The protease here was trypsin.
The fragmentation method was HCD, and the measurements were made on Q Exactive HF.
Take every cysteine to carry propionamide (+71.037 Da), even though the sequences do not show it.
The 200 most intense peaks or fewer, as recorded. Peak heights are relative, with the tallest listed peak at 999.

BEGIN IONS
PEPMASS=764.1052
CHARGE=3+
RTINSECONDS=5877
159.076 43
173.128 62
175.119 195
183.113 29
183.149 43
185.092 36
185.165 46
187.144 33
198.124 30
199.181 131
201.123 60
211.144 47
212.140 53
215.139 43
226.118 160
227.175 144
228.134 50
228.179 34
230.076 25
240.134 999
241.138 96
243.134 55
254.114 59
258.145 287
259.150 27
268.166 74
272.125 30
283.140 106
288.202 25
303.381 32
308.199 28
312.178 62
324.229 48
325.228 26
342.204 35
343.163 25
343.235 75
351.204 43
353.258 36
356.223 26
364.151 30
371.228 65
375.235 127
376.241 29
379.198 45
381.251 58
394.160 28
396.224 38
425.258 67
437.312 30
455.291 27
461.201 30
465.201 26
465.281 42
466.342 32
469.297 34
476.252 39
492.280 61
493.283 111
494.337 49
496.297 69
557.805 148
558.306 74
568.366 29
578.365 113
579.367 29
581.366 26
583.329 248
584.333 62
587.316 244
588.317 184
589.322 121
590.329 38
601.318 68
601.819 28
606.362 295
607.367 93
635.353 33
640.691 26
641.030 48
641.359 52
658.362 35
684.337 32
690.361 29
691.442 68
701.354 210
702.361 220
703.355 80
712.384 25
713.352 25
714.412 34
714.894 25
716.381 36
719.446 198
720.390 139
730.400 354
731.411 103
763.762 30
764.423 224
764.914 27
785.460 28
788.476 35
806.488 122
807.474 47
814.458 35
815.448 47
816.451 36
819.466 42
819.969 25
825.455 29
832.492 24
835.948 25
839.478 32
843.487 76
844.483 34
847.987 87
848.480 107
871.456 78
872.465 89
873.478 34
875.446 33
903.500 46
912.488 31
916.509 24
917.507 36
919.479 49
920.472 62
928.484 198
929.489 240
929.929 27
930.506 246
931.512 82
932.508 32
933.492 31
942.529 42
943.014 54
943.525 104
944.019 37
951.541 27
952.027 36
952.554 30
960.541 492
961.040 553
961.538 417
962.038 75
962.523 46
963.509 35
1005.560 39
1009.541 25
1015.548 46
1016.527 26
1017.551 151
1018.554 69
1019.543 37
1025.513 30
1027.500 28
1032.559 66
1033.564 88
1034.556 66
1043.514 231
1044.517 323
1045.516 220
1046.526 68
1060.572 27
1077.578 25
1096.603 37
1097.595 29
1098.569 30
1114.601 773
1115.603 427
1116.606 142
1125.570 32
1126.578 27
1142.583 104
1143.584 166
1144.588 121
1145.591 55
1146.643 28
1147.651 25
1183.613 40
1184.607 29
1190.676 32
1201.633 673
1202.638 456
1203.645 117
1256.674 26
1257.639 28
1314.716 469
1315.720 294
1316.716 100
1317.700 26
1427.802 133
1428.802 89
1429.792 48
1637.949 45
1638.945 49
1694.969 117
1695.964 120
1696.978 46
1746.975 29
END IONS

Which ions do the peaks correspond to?
- y1 +R, 175.12
- y2 +H, 312.18
- y3 +L, 425.26
- y4 +A, 496.30
- y5 +S, 583.33
- y6 +F, 730.40
- y7 +L, 843.49
- y8 +S, 930.51
- y9 +S, 1017.55
- y10 +P, 1114.60
- y10++, 557.81
- y11 +S, 1201.63
- y11++, 601.32
- y12 +L, 1314.72
- y13 +L, 1427.80
- y13++, 714.41
- y15 +PL, 1637.95
- y15++, 819.47
- y16 +G, 1694.97
- y16++, 847.99
- y18++ +PQ, 960.54
- b2 +GT, 159.08
- b3 +V, 258.15
- b4 +L, 371.23
- y6-H2O, 712.38
- y10-H2O, 1096.60
- y11-H2O, 1183.61
- y16-NH3++, 839.48
- y17-NH3++, 903.50
- y18-H2O++, 951.54
- y18-NH3++, 952.03
- b3-H2O, 240.13
- b7-H2O, 635.35
- a4, 343.24
- TV-CO internal, 173.13
- TV-H2O internal, 183.11
- LP-CO internal, 183.15
- SP internal, 185.09
- PQ-CO internal, 198.12
- LL-CO internal, 199.18
- TV internal, 201.12
- LP internal, 211.14
- PQ internal, 226.12
- LL internal, 227.18
- SPS-H2O internal, 254.11
- GPL internal, 268.17
- SPS internal, 272.13
- PQG internal, 283.14
- PLL internal, 324.23
- GPLL internal, 381.25
- LPQG internal, 396.22
- PLLL internal, 437.31
- PQGPLL internal, 606.36
- LL internal M+1, 228.18
- b3-H2O M+1, 241.14
- b3 M+1, 259.15
- y10++ M+1, 558.31
- y5 M+1, 584.33
- y11++ M+1, 601.82
- PQGPLL internal M+1, 607.37
- y15++ M+1, 819.97
- y7 M+1, 844.48
- y8 M+1, 931.51
- y8 M+2, 932.51
- y18++ M+1, 961.04
- y18++ M+2, 961.54
- y18++ M+3, 962.04
- y9 M+1, 1018.55
- y10 M+1, 1115.60
- y10 M+2, 1116.61
- y11-H2O M+1, 1184.61
- y11 M+1, 1202.64
- y11 M+2, 1203.65
- y12 M+1, 1315.72
- y12 M+2, 1316.72
- y13 M+1, 1428.80
- y15 M+1, 1638.95
- y16 M+1, 1695.96
- y16 M+2, 1696.98

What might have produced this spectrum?
#1 GTVLPQGPLLLSPSSLFSALHR	very high